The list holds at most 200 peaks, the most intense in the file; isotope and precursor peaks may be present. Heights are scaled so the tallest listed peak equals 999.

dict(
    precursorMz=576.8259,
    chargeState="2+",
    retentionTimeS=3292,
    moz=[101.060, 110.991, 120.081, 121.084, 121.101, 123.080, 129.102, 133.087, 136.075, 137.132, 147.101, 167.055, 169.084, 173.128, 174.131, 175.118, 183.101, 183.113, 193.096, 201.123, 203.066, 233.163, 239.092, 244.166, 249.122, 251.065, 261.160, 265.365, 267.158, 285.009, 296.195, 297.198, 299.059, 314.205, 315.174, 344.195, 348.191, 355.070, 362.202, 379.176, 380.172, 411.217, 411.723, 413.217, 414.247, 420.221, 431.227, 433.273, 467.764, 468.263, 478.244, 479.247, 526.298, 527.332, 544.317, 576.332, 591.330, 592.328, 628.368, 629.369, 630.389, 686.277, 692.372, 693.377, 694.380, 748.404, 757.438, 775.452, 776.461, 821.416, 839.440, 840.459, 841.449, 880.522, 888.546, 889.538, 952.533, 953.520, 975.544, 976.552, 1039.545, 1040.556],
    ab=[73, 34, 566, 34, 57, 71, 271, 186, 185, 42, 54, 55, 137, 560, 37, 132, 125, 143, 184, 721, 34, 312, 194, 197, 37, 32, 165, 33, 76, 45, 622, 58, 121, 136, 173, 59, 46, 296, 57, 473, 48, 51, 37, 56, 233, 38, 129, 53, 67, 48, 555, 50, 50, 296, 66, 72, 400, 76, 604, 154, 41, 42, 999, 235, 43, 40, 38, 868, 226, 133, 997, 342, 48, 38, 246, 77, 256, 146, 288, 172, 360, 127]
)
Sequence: ISIFTLVGM(ox)R
Posterior probability: 99%
Calculated monoisotopic mass: 1151.6373 Da
Protein match: Flotillin-like protein FloA (floA, P54466)
Observed mass: 1151.637 Da
Residues the ladder does not order: G8-M9
Annotation: 120.081 [F immonium] | 121.084 [F immonium+i] | 173.128 [a(2)] | 174.131 [a(2)+i] | 175.118 [y(1)] | 183.113 [b(2)-18] | 201.123 [b(2)] | 233.163 [int. IF-28] | 249.122 [int. FT] | 261.160 [int. IF] | 296.195 [b(3)-18] | 297.198 [b(3)-18+i] | 314.205 [b(3)] | 315.174 [y(3)-64] | 348.191 [int. SIF] | 379.176 [y(3)] | 411.217 [y(7)-18(2+)] | 414.247 [y(4)-64] | 420.221 [y(7)(2+)] | 467.764 [y(8)-18(2+)] | 468.263 [y(8)-18(2+)+i] | 478.244 [y(4)] | 479.247 [y(4)+i] | 527.332 [y(5)-64] | 544.317 [b(5)-18] | 591.330 [y(5)] | 592.328 [y(5)+i] | 692.372 [y(6)] | 693.377 [y(6)+i] | 694.380 [y(6)+2i] | 821.416 [y(7)-18] | 839.440 [y(7)] | 952.533 [y(8)] | 1039.545 [y(9)] | 1040.556 [y(9)+i]

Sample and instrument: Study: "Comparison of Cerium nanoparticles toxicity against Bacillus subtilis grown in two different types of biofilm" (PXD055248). Source species: Bacillus subtilis. The sample: strain: NCIB3610. The proteins were cleaved with trypsin. Acquired on Q Exactive.